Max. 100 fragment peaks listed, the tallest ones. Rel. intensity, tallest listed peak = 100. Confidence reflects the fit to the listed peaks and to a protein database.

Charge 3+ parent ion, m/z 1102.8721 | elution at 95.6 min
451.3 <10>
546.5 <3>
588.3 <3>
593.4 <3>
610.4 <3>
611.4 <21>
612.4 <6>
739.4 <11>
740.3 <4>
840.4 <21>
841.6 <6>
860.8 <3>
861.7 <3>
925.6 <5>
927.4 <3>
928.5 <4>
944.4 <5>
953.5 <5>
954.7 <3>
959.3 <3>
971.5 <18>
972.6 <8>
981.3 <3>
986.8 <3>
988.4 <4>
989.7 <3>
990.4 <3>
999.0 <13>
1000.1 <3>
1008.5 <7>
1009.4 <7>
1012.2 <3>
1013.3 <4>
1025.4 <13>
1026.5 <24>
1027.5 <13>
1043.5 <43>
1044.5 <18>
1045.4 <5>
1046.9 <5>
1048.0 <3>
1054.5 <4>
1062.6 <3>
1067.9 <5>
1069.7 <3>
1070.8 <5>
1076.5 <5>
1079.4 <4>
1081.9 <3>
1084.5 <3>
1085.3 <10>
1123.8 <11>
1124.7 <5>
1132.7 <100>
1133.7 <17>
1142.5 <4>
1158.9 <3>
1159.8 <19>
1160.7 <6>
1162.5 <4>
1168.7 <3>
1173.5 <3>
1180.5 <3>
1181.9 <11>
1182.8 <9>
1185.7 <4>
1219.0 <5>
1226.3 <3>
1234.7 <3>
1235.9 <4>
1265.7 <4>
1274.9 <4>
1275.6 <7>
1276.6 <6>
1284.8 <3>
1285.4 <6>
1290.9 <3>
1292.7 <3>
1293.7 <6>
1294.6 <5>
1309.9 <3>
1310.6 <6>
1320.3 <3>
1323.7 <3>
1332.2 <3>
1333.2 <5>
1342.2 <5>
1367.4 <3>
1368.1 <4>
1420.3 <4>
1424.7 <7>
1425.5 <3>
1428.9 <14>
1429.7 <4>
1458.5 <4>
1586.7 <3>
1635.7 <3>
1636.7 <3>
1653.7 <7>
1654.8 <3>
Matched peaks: 451.3 is y1 +K(tmtpro); 611.4 is y2 +C(cam); 739.4 is y3 +Q; 840.4 is y4 +T; 971.5 is y5 +M; 1185.7 is y7 +TL; 925.6 is y13 2+; 999.0 is y14 2+ +F; 1132.7 is y17 2+ +PGL; 1181.9 is y18 2+ +V; 1332.2 is y21 2+ +NGE; 1043.5 is b10; 1310.6 is b13 +PGL; 1428.9 is b26 2+; 1123.8 is y17-H2O 2+; 927.4 is b9-NH3; 1292.7 is b13-H2O; 1159.8 is b22-H2O 2+; 1026.5 is b10-NH3 or b19 2+; 612.4 is y2 13C; 841.6 is y4 13C; 972.6 is y5 13C; 1044.5 is b10 13C
Assignment: MNTLLANGEVPGLFEGDEYATLMTQC(cam)K(tmtpro)
Match confidence: confident
Alternatives: none in contention
PTMs: carbamidomethylation on C26 and a TMTpro tag on K27
Precursor error: +0.1 ppm
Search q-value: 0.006
Neutral mass: 3305.594 Da
Residues the ladder does not order: M1-A6, N7-E9, P11-L13, E15-A20, T21-L22

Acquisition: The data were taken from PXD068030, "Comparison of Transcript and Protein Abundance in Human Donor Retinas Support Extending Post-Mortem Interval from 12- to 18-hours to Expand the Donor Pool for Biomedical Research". Sample organism: Homo sapiens. Sample conditions: material: retina (macular punch inferior to fovea); mixed in multiplex: post-mortem interval 12 h and 18 h, 7 donors; fraction: high pH fraction 25% acetonitrile. The sample was digested using trypsin. Instrument = Orbitrap Eclipse; fragmentation = CID. MS2 resolution: low (0.5 m/z tolerance).